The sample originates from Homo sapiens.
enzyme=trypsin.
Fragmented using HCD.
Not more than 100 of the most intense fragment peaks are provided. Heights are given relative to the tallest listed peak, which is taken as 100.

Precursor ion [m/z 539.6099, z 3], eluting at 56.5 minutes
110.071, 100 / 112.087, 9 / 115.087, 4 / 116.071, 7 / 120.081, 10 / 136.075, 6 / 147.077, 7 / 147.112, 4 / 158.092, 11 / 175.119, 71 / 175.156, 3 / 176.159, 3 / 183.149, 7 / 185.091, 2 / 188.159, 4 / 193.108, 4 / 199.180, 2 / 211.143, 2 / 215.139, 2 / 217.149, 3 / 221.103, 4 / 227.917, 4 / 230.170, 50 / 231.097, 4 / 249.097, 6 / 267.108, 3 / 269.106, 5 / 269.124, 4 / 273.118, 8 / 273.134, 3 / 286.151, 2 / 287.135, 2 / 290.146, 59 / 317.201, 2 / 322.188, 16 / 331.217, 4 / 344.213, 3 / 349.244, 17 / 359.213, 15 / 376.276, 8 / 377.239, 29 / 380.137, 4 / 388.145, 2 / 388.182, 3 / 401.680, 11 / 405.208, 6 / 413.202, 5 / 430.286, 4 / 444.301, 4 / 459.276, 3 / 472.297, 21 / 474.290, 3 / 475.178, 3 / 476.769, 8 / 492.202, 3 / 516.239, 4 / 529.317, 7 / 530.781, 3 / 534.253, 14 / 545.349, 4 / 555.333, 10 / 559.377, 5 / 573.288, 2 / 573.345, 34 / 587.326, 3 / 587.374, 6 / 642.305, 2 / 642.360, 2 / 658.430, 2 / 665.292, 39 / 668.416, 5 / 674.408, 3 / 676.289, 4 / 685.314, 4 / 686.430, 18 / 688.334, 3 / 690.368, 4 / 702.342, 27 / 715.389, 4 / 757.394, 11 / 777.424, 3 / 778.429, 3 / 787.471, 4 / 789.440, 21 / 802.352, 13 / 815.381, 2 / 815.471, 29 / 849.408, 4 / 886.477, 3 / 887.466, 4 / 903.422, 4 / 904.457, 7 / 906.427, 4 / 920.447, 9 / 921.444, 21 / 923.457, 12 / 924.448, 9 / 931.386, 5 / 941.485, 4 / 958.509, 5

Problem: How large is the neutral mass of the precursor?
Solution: Neutral mass = 3 × (m/z − 1.00728) = 1615.808 Da.

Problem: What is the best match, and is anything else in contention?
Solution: [TMT6plex]-ELTLEHMETER
Probability: 99%
Alternative assignments: none in contention

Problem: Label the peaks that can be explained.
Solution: imm. H at 110.071; imm. R-17 at 112.087; y(1)-17 at 158.092; y(1) at 175.119; internal-LT at 215.139; intact tag at 230.170; internal-ET at 231.097; internal-EH-18 at 249.097; internal-EH at 267.108; internal-HM at 269.106; y(2)-18 at 286.151; y(2)-17 at 287.135; a(1) at 331.217; b(1) at 359.213; y(3)-17 at 388.182; y(6)^2+ at 401.680; y(3) at 405.208; a(2) at 444.301; b(2) at 472.297; b(6)^2+ at 476.769; y(4)-18 at 516.239; y(4) at 534.253; a(3) at 545.349; b(3)-18 at 555.333; b(3) at 573.345; a(4) at 658.430; y(5) at 665.292; b(4)-18 at 668.416; b(4) at 686.430; a(5) at 787.471; y(6) at 802.352; b(5) at 815.471; y(7) at 931.386

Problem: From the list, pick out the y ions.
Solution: y1, y3, y4, y5, y6 and y7.

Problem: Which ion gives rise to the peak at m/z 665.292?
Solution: Ion: y(5). m/z: 665.292. Corresponds to the last 5 residues (METER), charge 1+.

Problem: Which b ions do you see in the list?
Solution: b1, b2, b3, b4, b5 and b6.

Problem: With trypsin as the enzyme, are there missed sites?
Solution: No, none.